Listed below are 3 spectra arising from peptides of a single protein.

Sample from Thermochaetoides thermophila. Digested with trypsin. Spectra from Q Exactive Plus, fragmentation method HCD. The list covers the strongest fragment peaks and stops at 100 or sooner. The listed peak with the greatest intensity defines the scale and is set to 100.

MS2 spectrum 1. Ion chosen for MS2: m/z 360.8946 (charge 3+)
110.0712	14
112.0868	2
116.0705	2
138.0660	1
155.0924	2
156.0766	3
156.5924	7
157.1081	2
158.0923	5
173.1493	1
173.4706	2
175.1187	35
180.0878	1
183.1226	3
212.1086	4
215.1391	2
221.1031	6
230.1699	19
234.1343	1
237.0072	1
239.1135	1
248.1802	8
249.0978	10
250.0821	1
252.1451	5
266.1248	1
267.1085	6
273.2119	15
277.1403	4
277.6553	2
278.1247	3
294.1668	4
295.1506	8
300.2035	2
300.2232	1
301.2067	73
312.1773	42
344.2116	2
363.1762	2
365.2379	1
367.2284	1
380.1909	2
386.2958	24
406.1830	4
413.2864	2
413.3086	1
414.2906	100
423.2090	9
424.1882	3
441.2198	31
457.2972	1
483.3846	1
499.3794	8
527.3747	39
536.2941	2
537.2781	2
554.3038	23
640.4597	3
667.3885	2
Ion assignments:
y1	175.1187
y2	312.1773
y2++	156.5924
y3	441.2198
y4	554.3038
y4++	277.6553
y5	667.3885
b1	301.2067
b2	414.2906
b3	527.3747
b4	640.4597
y1-H2O	157.1081
y1-NH3	158.0923
y2-H2O	294.1668
y2-NH3	295.1506
y3-H2O	423.2090
y3-H2O++	212.1086
y4-H2O	536.2941
y4-NH3	537.2781
a1	273.2119
a2	386.2958
a3	499.3794
internal-EH-CO	239.1135
internal-EH-H2O	249.0978
internal-EH	267.1085
internal-LEH	380.1909
H immonium	110.0712
R-NH3 immonium	112.0868
intact tag	230.1699
Interpretation: (+229.16)-ALLLEHR (near certain, 99%)

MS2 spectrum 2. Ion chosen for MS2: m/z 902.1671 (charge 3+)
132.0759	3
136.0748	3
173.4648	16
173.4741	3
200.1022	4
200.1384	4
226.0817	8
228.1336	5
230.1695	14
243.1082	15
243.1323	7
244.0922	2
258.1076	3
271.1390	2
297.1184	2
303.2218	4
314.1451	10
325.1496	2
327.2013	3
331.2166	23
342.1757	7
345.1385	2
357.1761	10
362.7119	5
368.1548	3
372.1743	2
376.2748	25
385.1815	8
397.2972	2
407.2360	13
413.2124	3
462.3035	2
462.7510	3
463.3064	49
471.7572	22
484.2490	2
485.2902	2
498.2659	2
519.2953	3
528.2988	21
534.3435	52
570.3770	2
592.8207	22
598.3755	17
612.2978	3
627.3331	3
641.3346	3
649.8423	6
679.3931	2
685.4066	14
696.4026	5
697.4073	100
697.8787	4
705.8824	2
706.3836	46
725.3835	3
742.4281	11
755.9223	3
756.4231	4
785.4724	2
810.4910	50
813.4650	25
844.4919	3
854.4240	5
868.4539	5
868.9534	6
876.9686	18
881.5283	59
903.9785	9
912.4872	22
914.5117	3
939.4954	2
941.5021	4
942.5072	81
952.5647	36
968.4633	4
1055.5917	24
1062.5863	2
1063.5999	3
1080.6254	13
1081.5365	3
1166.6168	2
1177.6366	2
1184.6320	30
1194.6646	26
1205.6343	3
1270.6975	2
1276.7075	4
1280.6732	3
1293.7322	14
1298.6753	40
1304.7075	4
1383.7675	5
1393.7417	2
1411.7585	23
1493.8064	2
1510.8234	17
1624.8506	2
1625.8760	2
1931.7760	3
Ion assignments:
y1	376.2748
y2	463.3064
y3	534.3435
y4	697.4073
y5	810.4910
y6	881.5283
y7	952.5647
y8	1080.6254
y9	1194.6646
y10	1293.7322
b1	331.2166
b3	485.2902
b4	598.3755
b5	685.4066
b6	742.4281
b7	813.4650
b8	942.5072
b9	1055.5917
b10	1184.6320
b11	1298.6753
b12	1411.7585
b13	1510.8234
y4-H2O	679.3931
y8-NH3	1063.5999
y9-NH3	1177.6366
y10-NH3	1276.7075
b10-H2O	1166.6168
b11-H2O	1280.6732
b12-H2O	1393.7417
b13-NH3	1493.8064
a1	303.2218
a4	570.3770
a7	785.4724
a8	914.5117
a12	1383.7675
internal-QA	200.1022
internal-NI-CO	200.1384
internal-EN-H2O	226.0817
internal-NI	228.1336
internal-NQ	243.1082
internal-EL	243.1323
internal-EN	244.0922
internal-GAE	258.1076
internal-QAA	271.1390
internal-NQA	314.1451
internal-NIV	327.2013
internal-VNQ	342.1757
internal-SGAE	345.1385
internal-LEN	357.1761
internal-ELE	372.1743
internal-NQAA	385.1815
internal-VNQA	413.2124
Y immonium	136.0748
intact tag	230.1695
Interpretation: (+229.16)-TPGLSGAELENIVNQAAIYASK(+229.16) (near certain, 99%)

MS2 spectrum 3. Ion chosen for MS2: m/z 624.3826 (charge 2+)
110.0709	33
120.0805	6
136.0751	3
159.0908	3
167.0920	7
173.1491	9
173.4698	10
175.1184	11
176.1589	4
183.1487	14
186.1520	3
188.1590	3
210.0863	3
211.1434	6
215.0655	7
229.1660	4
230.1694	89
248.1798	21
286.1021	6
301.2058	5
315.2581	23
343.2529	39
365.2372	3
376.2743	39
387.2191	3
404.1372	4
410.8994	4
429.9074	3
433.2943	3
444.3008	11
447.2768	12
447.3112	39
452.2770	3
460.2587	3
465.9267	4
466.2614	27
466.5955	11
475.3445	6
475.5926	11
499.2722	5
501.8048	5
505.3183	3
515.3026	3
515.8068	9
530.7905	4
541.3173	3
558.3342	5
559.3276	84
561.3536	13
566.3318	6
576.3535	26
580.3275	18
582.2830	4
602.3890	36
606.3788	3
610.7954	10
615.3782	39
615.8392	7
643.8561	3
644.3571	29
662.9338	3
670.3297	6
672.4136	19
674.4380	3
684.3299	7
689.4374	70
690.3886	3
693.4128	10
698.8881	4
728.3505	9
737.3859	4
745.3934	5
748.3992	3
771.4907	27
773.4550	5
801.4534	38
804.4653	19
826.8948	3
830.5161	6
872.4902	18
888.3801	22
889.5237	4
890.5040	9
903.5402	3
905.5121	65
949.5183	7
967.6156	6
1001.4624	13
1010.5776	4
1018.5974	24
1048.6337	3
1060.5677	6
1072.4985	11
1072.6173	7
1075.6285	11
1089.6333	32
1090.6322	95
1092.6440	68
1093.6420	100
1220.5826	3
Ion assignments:
y1	376.2743
y2	447.3112
y3	576.3535
y4	689.4374
y5	804.4653
y6	905.5121
b1	343.2529
b2	444.3008
b3	559.3276
b4	672.4136
b5	801.4534
b6	872.4902
b3-H2O	541.3173
a1	315.2581
a5	773.4550
precursor-H2O++	615.3782
intact tag	230.1694
Interpretation: (+229.16)-LTDIEAK(+229.16) (near certain, 99%)

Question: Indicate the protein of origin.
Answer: AAA+ ATPase domain-containing protein (CTHT_0001590, G0RZ38, Chaetomium thermophilum).

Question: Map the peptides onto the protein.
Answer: LTDIEAK (343-349), TPGLSGAELENIVNQAAIYASK (556-577), ALLLEHR (754-760).

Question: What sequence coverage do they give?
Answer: They account for 36 of the protein's 865 residues (4%).